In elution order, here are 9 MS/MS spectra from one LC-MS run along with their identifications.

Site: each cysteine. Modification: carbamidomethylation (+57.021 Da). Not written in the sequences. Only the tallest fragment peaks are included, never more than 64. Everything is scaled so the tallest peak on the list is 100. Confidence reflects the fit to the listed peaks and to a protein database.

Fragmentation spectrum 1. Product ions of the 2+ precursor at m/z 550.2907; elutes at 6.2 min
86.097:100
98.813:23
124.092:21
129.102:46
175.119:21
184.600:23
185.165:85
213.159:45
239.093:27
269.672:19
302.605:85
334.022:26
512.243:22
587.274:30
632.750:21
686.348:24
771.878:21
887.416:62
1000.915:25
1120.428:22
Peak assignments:
- 587.27: y5
- 686.35: y6
- 887.42: y8
- 213.16: b2
- 129.10: y1-18
- 185.17: a2
- 86.10: imm L/I
Sequences that fit: {"IVSNVTDSHK": "probable, 90%"}

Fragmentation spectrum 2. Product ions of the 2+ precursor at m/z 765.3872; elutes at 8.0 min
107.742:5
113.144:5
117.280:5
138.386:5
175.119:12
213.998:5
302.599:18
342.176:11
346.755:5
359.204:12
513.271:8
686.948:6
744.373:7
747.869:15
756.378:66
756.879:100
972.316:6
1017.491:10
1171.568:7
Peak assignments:
- 175.12: y1
- 359.20: y3
- 1017.49: y9
- 513.27: b4
- 1171.57: b10
- 342.18: y3-17
- 756.38: prec-18^2+
- 756.88: prec-17^2+
Sequences that fit: {"QIRDTENSVQPSR": "probable, 90%"}

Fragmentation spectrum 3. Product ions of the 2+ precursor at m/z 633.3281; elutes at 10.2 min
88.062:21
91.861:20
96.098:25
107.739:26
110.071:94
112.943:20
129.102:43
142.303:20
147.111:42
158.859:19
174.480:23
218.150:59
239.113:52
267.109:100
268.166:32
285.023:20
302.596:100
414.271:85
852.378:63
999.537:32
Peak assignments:
- 147.11: y1
- 218.15: y2
- 414.27: y4
- 999.54: y10
- 267.11: b2
- 852.38: b8
- 129.10: y1-18
- 239.11: a2
- 268.17: int. PVA
- 110.07: imm H
Sequences that fit: {"HETGGELQPVAK": "probable, 90%"}

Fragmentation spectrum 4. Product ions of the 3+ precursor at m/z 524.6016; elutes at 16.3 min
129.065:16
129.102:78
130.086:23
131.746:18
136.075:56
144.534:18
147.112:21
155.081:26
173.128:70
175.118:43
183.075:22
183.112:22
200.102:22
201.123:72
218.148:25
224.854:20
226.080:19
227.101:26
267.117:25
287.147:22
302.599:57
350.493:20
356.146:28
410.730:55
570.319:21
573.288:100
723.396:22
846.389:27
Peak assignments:
- 147.11: y1
- 218.15: y2
- 573.29: y5
- 287.15: y5^2+
- 200.10: b2
- 570.32: b5
- 129.10: y1-18
- 130.09: y1-17
- 201.12: y2-17
- 183.08: b2-17
- 356.15: int. PEE
Sequences that fit: {"AQEKISENVPEEAK": "probable, 90%"}

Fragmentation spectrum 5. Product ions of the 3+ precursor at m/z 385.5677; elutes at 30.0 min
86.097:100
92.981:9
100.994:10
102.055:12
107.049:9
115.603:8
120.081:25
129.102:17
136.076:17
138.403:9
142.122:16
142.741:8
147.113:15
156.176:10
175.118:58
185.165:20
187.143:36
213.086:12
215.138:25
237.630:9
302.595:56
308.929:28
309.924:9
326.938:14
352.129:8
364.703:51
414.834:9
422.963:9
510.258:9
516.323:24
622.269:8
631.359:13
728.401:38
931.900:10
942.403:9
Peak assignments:
- 175.12: y1
- 516.32: y5
- 728.40: y7
- 364.70: y7^2+
- 215.14: b2
- 187.14: a2
- 213.09: int. PD
- 86.10: imm L/I
Sequences that fit: {"LTLVPDGGVKR": "confident, 99%"}

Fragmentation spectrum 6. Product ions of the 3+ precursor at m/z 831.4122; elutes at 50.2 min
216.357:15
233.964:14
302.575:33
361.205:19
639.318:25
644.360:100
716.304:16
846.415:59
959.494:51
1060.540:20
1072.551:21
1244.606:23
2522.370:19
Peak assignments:
- 361.21: y3
- 644.36: y6
- 846.42: y8
- 959.49: y9
- 1060.54: y10
- 1072.55: b10
- 1244.61: b12
Sequences that fit: {"KILSGEEDSLGDTSTLSDPSVVDK": "probable, 90%"}

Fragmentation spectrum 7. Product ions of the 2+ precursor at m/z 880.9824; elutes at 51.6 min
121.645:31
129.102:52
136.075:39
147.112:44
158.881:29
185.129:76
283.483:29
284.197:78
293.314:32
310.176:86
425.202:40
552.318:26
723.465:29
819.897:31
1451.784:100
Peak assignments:
- 147.11: y1
- 310.18: y2
- 425.20: y3
- 185.13: b2
- 284.20: b3
- 1451.78: b14
- 129.10: y1-18
- 136.08: imm Y
Sequences that fit: {"ALVINDGGRELVVDYK": "probable, 90%"}

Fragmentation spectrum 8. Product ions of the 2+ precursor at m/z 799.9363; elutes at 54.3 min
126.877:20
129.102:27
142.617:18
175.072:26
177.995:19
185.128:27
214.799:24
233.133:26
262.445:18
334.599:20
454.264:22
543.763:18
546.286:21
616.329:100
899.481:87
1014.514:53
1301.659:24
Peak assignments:
- 616.33: y6
- 899.48: y9
- 1014.51: y10
- 1301.66: y13
- 185.13: b2
- 129.10: y1-18
- 454.26: b5-18
- 175.07: int. SS
Sequences that fit: {"LAISSIDPSVPEATAK": "probable, 90%"}

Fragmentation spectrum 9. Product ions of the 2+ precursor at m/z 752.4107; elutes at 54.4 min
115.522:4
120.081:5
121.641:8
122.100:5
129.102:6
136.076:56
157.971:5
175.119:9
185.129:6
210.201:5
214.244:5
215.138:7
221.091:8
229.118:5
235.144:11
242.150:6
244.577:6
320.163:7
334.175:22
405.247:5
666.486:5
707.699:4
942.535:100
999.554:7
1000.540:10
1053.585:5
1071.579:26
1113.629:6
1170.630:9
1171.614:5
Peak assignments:
- 175.12: y1
- 942.54: y9
- 1071.58: y10
- 334.18: b3
- 185.13: int. AL
- 221.09: int. GY
- 229.12: int. VE
- 136.08: imm Y
Sequences that fit: {"LGYVEPSTAVQALR": "probable, 90%"}

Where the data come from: Sample species: Aspergillus brasiliensis CBS 101740. Recorded for this sample: strain: CBS 101740; material: conidia; treatment: untreated control; dose: 0 J/cm2. Protein cleavage by trypsin. Measurements were performed with Q Exactive HF as the instrument.